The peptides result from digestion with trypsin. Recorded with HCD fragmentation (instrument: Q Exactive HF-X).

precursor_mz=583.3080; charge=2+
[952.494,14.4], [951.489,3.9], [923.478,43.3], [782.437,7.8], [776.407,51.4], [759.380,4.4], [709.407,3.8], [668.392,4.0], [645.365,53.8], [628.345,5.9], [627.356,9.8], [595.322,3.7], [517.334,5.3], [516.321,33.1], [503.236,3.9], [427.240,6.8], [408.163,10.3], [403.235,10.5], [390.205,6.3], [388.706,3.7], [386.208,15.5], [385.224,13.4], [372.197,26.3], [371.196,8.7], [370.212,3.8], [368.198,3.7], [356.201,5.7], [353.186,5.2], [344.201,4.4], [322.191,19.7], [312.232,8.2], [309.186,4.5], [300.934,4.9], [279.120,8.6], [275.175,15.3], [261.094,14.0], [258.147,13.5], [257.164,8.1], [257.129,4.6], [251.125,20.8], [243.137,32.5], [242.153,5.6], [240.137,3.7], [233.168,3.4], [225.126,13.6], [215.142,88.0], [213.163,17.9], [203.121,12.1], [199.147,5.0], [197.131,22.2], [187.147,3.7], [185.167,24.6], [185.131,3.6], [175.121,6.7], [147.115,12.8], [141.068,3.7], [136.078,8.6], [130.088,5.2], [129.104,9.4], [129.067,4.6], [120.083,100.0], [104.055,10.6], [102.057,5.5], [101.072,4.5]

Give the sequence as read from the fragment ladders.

For precursor m/z 583.3080 and charge 2+: neutral mass 1164.601 Da.

y fragments, read from the C-terminus, starting with one water and one proton (19.018):
y1 147.115: +128.097 = K
y2 275.175: +128.060 = Q
y3 403.235: +128.060 = Q
y4 516.321: +113.086 = L/I
y5 645.365: +129.044 = E
y6 776.407: +131.042 = M
y7 923.478: +147.071 = F
What is left from the last y ion to MH+: 242.13 = a gap consistent with E + L/I, or K + N

With a proton (1.007) as the starting point, the b ladder from the N-terminus reads:
b2 243.137: +242.130 = a gap consistent with E + L/I, or K + N
b3 390.205: +147.068 = F

Together the steps give (242.130 Da)FMELQQK, with each open stretch written as its mass. Leu and Ile weigh the same, so both are written L.

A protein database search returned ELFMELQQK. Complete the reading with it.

The gap of 242.130 is EL, calculated 242.127.
Whole peptide: calculated 1164.585 Da, measured 1164.601.

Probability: 0.99
Annotation: 101.072 is immonium Q | 102.057 is a1 | 104.055 is immonium M | 120.083 is immonium F | 129.104 is y1-H2O | 130.088 is y1-NH3 | 147.115 is y1 | 215.142 is a2 | 225.126 is b2-H2O | 242.153 is int LQ | 243.137 is b2 | 251.125 is int FM-CO | 257.129 is int QQ | 257.164 is y2-H2O | 258.147 is y2-NH3 | 261.094 is int ME | 275.175 is y2 | 279.120 is int FM | 353.186 is int ELQ-H2O | 370.212 is int LQQ | 371.196 is int ELQ | 372.197 is b3-H2O | 385.224 is y3-H2O | 386.208 is y3-NH3 | 388.706 is y6^2 | 390.205 is b3 | 403.235 is y3 | 408.163 is int FME | 503.236 is b4-H2O | 516.321 is y4 | 627.356 is y5-H2O | 645.365 is y5 | 759.380 is y6-NH3 | 776.407 is y6 | 923.478 is y7